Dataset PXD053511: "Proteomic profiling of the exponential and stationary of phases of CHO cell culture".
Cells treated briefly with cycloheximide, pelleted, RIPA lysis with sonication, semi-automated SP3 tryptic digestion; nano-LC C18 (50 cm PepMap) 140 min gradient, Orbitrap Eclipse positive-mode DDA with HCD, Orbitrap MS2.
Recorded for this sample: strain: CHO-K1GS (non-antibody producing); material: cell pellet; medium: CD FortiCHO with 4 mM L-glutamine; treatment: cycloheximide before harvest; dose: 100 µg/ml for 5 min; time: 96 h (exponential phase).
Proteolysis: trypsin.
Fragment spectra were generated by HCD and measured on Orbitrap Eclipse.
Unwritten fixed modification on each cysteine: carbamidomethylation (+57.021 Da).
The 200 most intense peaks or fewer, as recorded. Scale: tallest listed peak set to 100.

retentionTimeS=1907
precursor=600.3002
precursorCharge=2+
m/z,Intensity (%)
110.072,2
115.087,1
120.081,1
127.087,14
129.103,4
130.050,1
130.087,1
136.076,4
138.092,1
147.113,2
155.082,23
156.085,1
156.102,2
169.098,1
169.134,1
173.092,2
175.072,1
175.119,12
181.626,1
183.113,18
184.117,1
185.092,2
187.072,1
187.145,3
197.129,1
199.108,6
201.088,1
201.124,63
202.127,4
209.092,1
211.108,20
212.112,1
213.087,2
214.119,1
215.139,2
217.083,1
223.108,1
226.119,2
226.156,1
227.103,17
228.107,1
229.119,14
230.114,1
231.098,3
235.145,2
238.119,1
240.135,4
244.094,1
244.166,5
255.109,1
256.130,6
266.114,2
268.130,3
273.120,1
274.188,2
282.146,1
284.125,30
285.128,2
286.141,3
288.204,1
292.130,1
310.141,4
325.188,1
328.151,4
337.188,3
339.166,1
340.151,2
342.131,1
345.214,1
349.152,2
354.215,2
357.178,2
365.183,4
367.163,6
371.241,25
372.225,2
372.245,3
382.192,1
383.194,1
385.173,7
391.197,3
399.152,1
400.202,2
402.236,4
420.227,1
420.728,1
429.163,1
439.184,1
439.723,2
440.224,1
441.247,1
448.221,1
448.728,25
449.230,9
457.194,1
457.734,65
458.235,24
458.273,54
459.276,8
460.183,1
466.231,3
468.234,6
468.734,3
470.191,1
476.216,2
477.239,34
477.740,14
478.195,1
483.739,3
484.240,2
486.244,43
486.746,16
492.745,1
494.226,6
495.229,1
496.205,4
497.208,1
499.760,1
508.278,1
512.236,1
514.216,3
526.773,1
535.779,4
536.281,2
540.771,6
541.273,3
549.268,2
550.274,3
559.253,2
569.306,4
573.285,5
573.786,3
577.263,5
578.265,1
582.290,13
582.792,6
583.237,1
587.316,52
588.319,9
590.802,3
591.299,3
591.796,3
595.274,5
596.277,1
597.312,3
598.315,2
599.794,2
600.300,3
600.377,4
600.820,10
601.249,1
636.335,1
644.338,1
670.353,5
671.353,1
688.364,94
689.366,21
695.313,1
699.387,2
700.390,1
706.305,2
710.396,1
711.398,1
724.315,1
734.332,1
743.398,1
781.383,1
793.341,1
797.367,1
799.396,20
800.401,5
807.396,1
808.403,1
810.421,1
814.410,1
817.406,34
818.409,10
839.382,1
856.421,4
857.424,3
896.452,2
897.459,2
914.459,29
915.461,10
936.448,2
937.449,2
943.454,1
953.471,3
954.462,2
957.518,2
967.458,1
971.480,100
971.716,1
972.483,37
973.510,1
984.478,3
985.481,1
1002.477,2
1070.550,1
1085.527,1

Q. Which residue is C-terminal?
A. R (arginine).

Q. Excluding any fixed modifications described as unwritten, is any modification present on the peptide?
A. No modifications to list.

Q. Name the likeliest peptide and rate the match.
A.
* EVGPETESPVR (99%)

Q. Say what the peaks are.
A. y1 at 175.119 | y2 at 274.188 | y3 at 371.241 | y4 at 458.273 | y5 at 587.316 | y6 at 688.364 | y7 at 817.406 | y8 at 914.459 | y8 2+ at 457.734 | y9 at 971.480 | y9 2+ at 486.244 | y10 at 1070.550 | y10 2+ at 535.779 | b2 at 229.119 | b3 at 286.141 | b4 at 383.194 | b5 at 512.236 | y3-NH3 at 354.215 | y4-NH3 at 441.247 | y5-H2O at 569.306 | y6-H2O at 670.353 | y7-H2O at 799.396 | y7-H2O 2+ at 400.202 | y8-H2O at 896.452 | y8-H2O 2+ at 448.728 | y9-H2O at 953.471 | y9-NH3 at 954.462 | y9-H2O 2+ at 477.239 | y10-H2O 2+ at 526.773 | b2-H2O at 211.108 | b3-H2O at 268.130 | b4-H2O at 365.183 | b5-H2O at 494.226 | b6-H2O at 595.274 | b7-H2O at 724.315 | a2 at 201.124 | a5 at 484.240 | p-H2O 2+ at 591.299 | p 2+ at 600.300 | int. GP-CO at 127.087 | int. GP at 155.082 | int. PV-CO at 169.134 | int. SP at 185.092 | int. PV at 197.129 | int. PE-CO at 199.108 | int. PE-H2O at 209.092 | int. ET-H2O at 213.087 | int. ES at 217.083 | int. PE at 227.103 | int. ET at 231.098 | int. GPE-H2O at 266.114 | int. GPE at 284.125 | int. PET-H2O at 310.141 | int. PET at 328.151 | int. GPET at 385.173 | int. PETE at 457.194 | int. GP M+1 at 156.085 | a2 M+1 at 202.127 | b2-H2O M+1 at 212.112 | int. PE M+1 at 228.107 | int. GPE M+1 at 285.128 | y3 M+1 at 372.245 | y8-H2O 2+ M+1 at 449.230 | y8 2+ M+1 at 458.235 | y4 M+1 at 459.276 | y9-H2O 2+ M+1 at 477.740 | y9 2+ M+1 at 486.746 | b5-H2O M+1 at 495.229 | y10 2+ M+1 at 536.281 | y5 M+1 at 588.319 | p-H2O 2+ M+1 at 591.796 | b6-H2O M+1 at 596.277 | y6-H2O M+1 at 671.353 | y6 M+1 at 689.366 | y7-H2O M+1 at 800.401 | y7 M+1 at 818.409 | y8-H2O M+1 at 897.459 | y8 M+1 at 915.461 | y9 M+1 at 972.483

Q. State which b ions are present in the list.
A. b2, b3, b4 and b5.

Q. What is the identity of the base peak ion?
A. m/z 971.480 is y9: the last 9 residues (GPETESPVR), charge 1+.